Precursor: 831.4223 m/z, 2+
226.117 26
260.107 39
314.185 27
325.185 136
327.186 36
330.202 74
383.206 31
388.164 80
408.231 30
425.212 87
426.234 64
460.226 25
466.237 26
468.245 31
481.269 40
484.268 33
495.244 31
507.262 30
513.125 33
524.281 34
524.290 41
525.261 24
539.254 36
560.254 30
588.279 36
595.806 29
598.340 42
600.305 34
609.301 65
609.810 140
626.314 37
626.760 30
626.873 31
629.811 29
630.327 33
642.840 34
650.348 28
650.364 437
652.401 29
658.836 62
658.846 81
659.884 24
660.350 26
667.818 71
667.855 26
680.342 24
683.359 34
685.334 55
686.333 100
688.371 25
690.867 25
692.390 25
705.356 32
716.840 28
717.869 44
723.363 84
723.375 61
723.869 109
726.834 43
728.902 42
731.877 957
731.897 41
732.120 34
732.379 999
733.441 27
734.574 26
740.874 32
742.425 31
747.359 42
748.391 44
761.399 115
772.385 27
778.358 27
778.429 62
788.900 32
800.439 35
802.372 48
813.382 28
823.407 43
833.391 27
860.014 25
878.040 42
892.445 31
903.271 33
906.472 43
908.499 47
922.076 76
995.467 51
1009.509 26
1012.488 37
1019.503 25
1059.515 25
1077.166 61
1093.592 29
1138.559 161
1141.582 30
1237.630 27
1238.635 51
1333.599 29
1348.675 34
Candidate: AQPQVTMQQPAVHVQ (0.99)
PTMs: none
Elemental formula: C71H116N22O22S
Mass error: -3.3 ppm
Share of listed intensity explained: 55%
Cleavages seen: 8 of 14
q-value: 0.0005
Protein match: Polyadenylate-binding protein 1 (Pabpc1, P29341)
Protein positions: 526-540
Explained peaks: 325.185 internal PQV, 383.206 y3, 388.164 internal MQQ, 425.212 b4, 426.234 internal PQVT, 460.226 internal QVTM, 507.262 b5-NH3, 524.281 b5, 650.364 y6, 683.359 y12^2, 685.334 internal PQVTMQ, 723.363 y13-NH3^2, 723.869 y13-NH3^2 M+1, 731.877 y13^2, 732.379 y13^2 M+1, 761.399 y7-NH3, 778.429 y7, 906.472 y8, 995.467 b9-NH3, 1012.488 b9, 1138.559 y10, 1237.630 y11, 1348.675 y12-NH3

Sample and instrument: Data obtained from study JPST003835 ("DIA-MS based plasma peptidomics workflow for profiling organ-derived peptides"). Sample organism: Mus musculus. No protease digestion was performed before the peptides were measured. Recorded on timsTOF HT.